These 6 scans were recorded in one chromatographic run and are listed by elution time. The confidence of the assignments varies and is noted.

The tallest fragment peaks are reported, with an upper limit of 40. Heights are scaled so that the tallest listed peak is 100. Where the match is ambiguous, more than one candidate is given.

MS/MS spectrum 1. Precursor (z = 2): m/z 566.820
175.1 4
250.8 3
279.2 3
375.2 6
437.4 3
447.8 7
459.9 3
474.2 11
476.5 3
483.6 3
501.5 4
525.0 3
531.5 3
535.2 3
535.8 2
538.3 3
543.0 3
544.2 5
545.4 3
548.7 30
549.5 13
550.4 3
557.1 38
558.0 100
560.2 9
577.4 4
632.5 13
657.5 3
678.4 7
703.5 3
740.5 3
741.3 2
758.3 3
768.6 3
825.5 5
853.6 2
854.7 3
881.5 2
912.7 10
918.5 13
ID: TLNTASAVTVR [99%]
Bonds covered: 6 of 10 | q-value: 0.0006
Annotated peaks: {"175.1": "y(1)", "375.2": "y(3)", "474.2": "y(4)", "632.5": "y(6)", "703.5": "y(7)", "918.5": "y(9)", "459.9": "y(9)++", "501.5": "b(5)", "758.3": "b(8)", "740.5": "b(8)-H2O", "560.2": "a(6)", "558.0": "parent-H2O++"}

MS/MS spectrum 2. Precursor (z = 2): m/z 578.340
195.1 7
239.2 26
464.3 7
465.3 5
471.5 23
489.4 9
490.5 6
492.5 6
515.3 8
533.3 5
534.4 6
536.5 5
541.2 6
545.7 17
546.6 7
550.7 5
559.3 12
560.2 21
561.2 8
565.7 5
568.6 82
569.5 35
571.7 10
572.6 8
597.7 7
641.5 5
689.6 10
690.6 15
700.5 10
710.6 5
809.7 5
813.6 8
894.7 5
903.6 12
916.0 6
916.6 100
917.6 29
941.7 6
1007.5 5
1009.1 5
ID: TIQLGQPATVK [70%]
Annotated peaks: {"515.3": "y(5)", "700.5": "y(7)", "813.6": "y(8)", "941.7": "y(9)", "471.5": "y(9)++", "641.5": "b(6)", "809.7": "b(8)", "710.6": "a(7)"}

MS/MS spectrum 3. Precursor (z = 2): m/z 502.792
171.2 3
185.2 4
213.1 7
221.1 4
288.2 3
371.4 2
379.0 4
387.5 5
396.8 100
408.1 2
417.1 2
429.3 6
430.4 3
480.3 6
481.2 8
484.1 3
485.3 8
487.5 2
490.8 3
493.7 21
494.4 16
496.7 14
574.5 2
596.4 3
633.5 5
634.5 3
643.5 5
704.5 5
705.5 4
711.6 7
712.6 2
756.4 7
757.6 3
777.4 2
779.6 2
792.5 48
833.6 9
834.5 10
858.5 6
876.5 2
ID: VLPVGASSFK [35%]
Annotated peaks: {"792.5": "y(8)", "396.8": "y(8)++", "711.6": "b(8)", "858.5": "b(9)", "185.2": "a(2)", "493.7": "parent-H2O++", "712.6": "b(8) isotope"}

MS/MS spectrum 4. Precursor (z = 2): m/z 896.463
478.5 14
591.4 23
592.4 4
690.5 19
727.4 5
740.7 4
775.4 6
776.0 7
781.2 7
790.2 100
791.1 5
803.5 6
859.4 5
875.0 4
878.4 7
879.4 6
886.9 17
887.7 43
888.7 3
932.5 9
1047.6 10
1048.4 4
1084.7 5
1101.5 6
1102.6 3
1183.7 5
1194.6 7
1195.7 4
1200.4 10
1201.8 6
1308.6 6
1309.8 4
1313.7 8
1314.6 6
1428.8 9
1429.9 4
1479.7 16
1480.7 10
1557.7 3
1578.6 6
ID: IVVGNNFDEIVLDESK via the M+1 peak [80%] / VIVGNNFDEIVLDESK via the M+1 peak [20%]
More than one sequence is compatible with the scan.
Annotated peaks, assuming the first: {"478.5": "y(4)", "591.4": "y(5)", "690.5": "y(6)", "803.5": "y(7)", "932.5": "y(8)", "1047.6": "y(9)", "1194.6": "y(10)", "1308.6": "y(11)", "1479.7": "y(13)", "1578.6": "y(14)", "790.2": "y(14)++", "859.4": "b(8)", "1101.5": "b(10)", "1200.4": "b(11)", "1313.7": "b(12)", "1428.8": "b(13)", "1557.7": "b(14)", "727.4": "b(7)-NH3", "1084.7": "b(10)-NH3", "1183.7": "b(11)-NH3", "886.9": "parent-H2O++", "592.4": "y(5) isotope", "1048.4": "y(9) isotope", "1102.6": "b(10) isotope", "1195.7": "y(10) isotope", "1309.8": "y(11) isotope", "1314.6": "b(12) isotope", "1429.9": "b(13) isotope", "1480.7": "y(13) isotope"}

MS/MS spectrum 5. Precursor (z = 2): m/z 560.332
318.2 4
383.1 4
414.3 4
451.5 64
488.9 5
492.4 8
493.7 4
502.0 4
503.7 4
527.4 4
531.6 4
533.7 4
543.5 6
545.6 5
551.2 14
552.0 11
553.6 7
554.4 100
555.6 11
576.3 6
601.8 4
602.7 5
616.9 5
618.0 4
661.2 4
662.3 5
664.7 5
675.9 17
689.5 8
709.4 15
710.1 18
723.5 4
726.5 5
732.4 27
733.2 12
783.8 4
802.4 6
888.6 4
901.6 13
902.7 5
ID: AFPFILLGNK [40%]
Annotated peaks: {"318.2": "y(3)", "901.6": "y(8)", "451.5": "y(8)++", "576.3": "b(5)", "689.5": "b(6)", "802.4": "b(7)", "527.4": "y(5)-NH3", "551.2": "parent-H2O++", "902.7": "y(8) isotope"}

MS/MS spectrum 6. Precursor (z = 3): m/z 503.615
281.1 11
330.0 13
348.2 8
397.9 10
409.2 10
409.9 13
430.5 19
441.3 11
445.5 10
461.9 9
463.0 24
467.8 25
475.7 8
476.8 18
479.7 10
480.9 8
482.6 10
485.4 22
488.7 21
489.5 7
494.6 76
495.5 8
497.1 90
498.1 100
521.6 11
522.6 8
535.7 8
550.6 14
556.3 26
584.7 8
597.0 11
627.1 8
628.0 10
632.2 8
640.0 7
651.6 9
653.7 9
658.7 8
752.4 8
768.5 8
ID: IALPSQLASAFSFR via the M+1 peak [60%]
Annotated peaks: {"409.2": "y(3)", "556.3": "y(4)", "397.9": "b(8)++", "476.8": "b(10)++", "550.6": "b(11)++", "584.7": "b(12)-H2O++", "497.1": "parent-H2O+++"}

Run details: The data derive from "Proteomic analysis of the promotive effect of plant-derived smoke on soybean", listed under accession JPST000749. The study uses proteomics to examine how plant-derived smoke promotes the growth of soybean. For digestion, trypsin was used. MS instrument: LTQ Orbitrap. Fragment masses are of low resolution, good to about 0.5 m/z.